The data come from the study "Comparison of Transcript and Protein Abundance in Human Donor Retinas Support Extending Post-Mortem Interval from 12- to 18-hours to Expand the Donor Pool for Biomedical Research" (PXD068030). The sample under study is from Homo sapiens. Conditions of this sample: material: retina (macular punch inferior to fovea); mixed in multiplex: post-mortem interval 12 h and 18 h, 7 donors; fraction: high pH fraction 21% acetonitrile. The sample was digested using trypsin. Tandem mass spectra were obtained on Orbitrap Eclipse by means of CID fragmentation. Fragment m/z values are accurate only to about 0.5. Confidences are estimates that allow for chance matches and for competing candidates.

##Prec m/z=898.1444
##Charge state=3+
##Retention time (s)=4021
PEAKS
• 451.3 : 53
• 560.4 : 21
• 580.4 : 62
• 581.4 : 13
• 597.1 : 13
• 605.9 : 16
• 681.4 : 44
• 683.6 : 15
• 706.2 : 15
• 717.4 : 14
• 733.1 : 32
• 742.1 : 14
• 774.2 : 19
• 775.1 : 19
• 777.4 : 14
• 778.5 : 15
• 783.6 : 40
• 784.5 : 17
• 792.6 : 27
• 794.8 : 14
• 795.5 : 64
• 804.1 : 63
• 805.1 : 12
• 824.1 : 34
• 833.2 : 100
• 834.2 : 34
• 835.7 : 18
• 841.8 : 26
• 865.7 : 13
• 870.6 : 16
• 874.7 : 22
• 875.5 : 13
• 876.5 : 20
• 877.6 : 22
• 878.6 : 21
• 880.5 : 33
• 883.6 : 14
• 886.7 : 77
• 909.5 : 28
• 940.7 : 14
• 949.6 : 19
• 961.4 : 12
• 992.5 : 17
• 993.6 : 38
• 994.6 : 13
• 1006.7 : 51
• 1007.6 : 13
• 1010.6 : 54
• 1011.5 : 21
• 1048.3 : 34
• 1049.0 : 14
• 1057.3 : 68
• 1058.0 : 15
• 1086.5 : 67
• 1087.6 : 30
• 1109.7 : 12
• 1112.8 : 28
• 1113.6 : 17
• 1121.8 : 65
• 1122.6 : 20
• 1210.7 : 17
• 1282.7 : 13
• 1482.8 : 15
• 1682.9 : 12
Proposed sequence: EIYFHGEPIPVTVTVTNNTEK[TMTpro]
Reliability: 0.99
PTMs: a TMTpro tag on K21
Molecular formula: C116[13C]7H191N27[15N]2O38
Mass error: +1.2 ppm
Explained intensity: 64%
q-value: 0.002
Order not fixed by the main ion series: E1-E7, P8-I9, P10-V11, T12-V13
Fragment assignments: 451.3 y1 | 580.4 y2 | 681.4 y3 | 795.5 y4 | 909.5 y5 | 1010.6 y6 | 1109.7 y7 | 1210.7 y8 | 605.9 y8(2+) | 706.2 y10(2+) | 804.1 y12(2+) | 876.5 b7 | 1086.5 b9 | 1282.7 b11 | 1482.8 b13 | 742.1 b13(2+) | 792.6 b14(2+) | 1682.9 b15 | 949.6 b17(2+) | 1006.7 b18(2+) | 1057.3 b19(2+) | 1121.8 b20(2+) | 777.4 y4-18 | 778.5 y4-17 | 992.5 y6-18 | 733.1 b13-18(2+) | 783.6 b14-18(2+) | 833.2 b15-18(2+) | 883.6 b16-18(2+) | 940.7 b17-18(2+) | 1048.3 b19-18(2+) | 581.4 y2 M+1 | 1011.5 y6 M+1 | 1087.6 b9 M+1